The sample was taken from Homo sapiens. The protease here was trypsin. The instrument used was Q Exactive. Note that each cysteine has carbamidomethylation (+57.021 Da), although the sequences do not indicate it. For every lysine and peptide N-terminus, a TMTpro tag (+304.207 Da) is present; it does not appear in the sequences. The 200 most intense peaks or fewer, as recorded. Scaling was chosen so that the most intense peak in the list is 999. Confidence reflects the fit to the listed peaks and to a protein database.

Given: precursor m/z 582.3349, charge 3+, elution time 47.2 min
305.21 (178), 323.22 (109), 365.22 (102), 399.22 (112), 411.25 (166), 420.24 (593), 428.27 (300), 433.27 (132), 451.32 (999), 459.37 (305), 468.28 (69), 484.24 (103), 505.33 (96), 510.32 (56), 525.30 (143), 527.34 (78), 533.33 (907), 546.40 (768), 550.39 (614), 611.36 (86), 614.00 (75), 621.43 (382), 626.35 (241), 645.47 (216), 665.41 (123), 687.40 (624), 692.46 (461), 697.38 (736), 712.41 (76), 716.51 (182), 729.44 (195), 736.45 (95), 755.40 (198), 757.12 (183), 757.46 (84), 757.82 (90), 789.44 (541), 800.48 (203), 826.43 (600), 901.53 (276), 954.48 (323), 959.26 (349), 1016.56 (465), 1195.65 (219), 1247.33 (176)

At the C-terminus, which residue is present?
Arginine, i.e. R.

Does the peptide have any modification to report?
No.

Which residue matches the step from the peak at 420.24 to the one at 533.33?
Difference 113.09, in line with leucine or isoleucine (L/I) (residue mass 113.08).

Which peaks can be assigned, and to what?
428.27 y3, 527.34 y4, 729.44 y6, 365.22 y6(2+), 420.24 b1, 533.33 b2, 687.40 b4, 800.48 b5, 901.53 b6, 1016.56 b7, 411.25 y3-NH3, 510.32 y4-NH3, 611.36 y5-NH3, 712.41 y6-NH3, 1195.65 y11-NH3, 505.33 a2, 399.22 TTVP internal, 484.24 PGLTD internal, 305.21 whole tag

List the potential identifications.
DIPGLTDTTVPRR
How sure: secure, 99%

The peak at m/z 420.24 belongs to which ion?
The peak at m/z 420.24 is assigned to b1, which represents the first residue (D), charge 1+.

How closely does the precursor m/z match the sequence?
The calculated value is m/z 582.3341, and the resulting error is +1.4 ppm.

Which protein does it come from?
Small ribosomal subunit protein eS6 (RPS6, P62753), residues 120 to 132.

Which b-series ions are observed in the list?
b1, b2, b4, b5, b6 and b7.